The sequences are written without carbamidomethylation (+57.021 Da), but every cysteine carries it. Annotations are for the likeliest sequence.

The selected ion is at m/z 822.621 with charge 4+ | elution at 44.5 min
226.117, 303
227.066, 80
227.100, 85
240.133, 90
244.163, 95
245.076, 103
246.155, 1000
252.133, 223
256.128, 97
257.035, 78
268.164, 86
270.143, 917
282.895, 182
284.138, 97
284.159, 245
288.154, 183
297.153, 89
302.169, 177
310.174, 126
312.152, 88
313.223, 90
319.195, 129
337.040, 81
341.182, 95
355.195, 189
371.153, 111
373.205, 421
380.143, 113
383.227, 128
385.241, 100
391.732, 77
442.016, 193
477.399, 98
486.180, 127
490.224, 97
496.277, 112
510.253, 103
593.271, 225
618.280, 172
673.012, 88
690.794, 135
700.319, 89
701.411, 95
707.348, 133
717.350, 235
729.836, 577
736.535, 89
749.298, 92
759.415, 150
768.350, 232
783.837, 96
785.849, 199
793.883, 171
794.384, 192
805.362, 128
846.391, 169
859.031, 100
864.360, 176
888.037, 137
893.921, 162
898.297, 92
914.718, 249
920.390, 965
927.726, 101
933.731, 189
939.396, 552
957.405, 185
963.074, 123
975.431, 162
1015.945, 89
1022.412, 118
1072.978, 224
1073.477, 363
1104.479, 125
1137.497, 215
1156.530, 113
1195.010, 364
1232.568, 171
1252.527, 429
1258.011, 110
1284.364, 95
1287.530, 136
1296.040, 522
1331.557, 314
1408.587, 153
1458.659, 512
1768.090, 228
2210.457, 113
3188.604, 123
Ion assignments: internal AGP (226.12), internal DE-H2O (227.07), internal PE (227.10), internal DE (245.08), y2 (246.16), internal PAS (256.13), b3-H2O (270.14), internal STL-H2O (284.16), b3 (288.15), internal AGPA (297.15), internal STL (302.17), internal KPE (355.20), internal PASD (371.15), internal STLA (373.21), b4-H2O (383.23), internal PASDD (486.18), y4 (490.22), y5 (618.28), y6-NH3 (700.32), y6 (717.35), y12^2+ (729.84), y13^2+ (793.88), y13^2+ M+1 (794.38), y7 (846.39), y22^3+ (864.36), y23^3+ (888.04), y15^2+ (893.92), y24^3+ (920.39), y25^3+ (939.40), y26^3+ (963.07), y8 (975.43), y17^2+ (1015.95), y18^2+ (1072.98), y18^2+ M+1 (1073.48), y9 (1104.48), y19^2+ (1137.50), y20^2+ (1195.01), y10 (1232.57), y21^2+ (1252.53), y22-NH3^2+ (1287.53), y22^2+ (1296.04), y23^2+ (1331.56), y25^2+ (1408.59), y12 (1458.66)
Ranking:
  VSTLAGPASDDENEDEAKPEKEEEVQEDAR, 99%
Theoretical neutral mass: 3286.4597 Da
Protein match: E3 ubiquitin-protein ligase (HECTD1, A0A671UDV7)
Species: Sparus aurata
Observed mass: 3286.455 Da

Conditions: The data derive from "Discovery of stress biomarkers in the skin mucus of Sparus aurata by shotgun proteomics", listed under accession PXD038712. Sampled organism(s): Sparus aurata. Experimental condition: material: skin mucus; treatment: hypoxia. Peptides were produced with trypsin as the protease. The mass spectrometer was Q Exactive.